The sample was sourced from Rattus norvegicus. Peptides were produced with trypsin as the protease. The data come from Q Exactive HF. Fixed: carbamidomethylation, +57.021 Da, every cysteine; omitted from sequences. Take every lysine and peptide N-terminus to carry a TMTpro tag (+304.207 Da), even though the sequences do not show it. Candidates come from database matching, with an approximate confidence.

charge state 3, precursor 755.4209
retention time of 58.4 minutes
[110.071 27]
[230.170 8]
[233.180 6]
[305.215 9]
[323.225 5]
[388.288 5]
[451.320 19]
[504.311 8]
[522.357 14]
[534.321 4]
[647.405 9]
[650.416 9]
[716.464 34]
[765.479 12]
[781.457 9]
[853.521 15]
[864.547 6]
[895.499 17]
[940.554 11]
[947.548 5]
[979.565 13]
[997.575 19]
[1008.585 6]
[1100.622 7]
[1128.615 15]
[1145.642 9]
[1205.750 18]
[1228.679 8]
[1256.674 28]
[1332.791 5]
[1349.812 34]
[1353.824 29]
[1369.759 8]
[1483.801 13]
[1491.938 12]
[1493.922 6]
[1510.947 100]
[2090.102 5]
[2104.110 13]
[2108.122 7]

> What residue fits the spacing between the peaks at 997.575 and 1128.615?
Here the gap is 131.040, a match for methionine (M) with its residue mass of 131.040.

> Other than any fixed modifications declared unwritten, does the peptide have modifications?
No modification to report.

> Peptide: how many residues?
Its length is 16 residues.

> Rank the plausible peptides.
AGAVLHSGMQINMQAK [high]

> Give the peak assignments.
immonium H 110.071 | whole tag 305.215 | y1 451.320 | b3 504.311 | y2 522.357 | y3 650.416 | b5 716.464 | y4 781.457 | b6 853.521 | y5 895.499 | b7 940.554 | b8-H2O 979.565 | b8 997.575 | y6 1008.585 | a9 1100.622 | b9 1128.615 | a10 1228.679 | b10 1256.674 | b11 1369.759 | b12 1483.801
Probably mixed in: TQLVSNLK, charge 2, m/z 755.98; its peaks: b2 534.321 | b3 647.405 | y4 765.479 | y5 864.547 | b6 947.548